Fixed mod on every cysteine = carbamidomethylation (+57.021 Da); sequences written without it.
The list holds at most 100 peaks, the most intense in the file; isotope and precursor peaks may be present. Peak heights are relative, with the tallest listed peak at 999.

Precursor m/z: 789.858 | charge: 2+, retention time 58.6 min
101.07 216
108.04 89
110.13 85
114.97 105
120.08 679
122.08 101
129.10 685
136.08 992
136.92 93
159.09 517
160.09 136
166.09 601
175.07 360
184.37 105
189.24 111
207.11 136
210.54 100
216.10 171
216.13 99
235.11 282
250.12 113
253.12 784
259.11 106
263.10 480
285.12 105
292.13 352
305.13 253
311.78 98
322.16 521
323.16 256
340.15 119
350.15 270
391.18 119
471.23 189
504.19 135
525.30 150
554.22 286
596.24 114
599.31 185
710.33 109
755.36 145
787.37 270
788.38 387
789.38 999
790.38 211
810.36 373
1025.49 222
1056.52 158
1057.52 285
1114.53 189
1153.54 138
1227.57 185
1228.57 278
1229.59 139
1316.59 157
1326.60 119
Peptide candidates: {"FDYQSKPSASGASSF": "99%"}
Modified residues: none | Elemental formula: C70H99N17O25 | Monoisotopic mass: 1577.6998 Da | Share of listed intensity explained: 44% | Protein: Dolichyl-diphosphooligosaccharide--protein glycosyltransferase subunit 1 (AXG93_4476s1080, A0A176W6K3) | Protein positions: 265-279 | Organism: Marchantia polymorpha | Cleavage: one end was not made by the enzyme | Residues the ladder does not order: F1-D2, S5-K6, P7-A12
Peak annotations:
ion	m/z
imm. Y	136.08
y2	253.12
imm. F	120.08
y1	166.09
b2	263.10
y9	810.36
int(SS)	175.07
int(YQ)	292.13
b4	554.22
a2	235.11
y11	1025.49
imm. Q	101.07
int(QS)	216.10
y13	1316.59
y12	1153.54
y3	340.15
b13	1326.60
int(SK)	216.13

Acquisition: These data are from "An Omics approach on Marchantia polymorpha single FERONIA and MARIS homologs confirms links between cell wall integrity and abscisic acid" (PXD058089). Sample source (organism): Marchantia polymorpha. Conditions of this sample: run type: fraction series; material: thallus with rhizoids; pooled conditions: Tak-1, Tak-2, Mpfer-1, Mpmri-1; extract: strong cation exchange fractionation; fraction: SCX fraction 6. Enzyme: trypsin. The instrument was Q Exactive Plus, and the fragmentation method was HCD.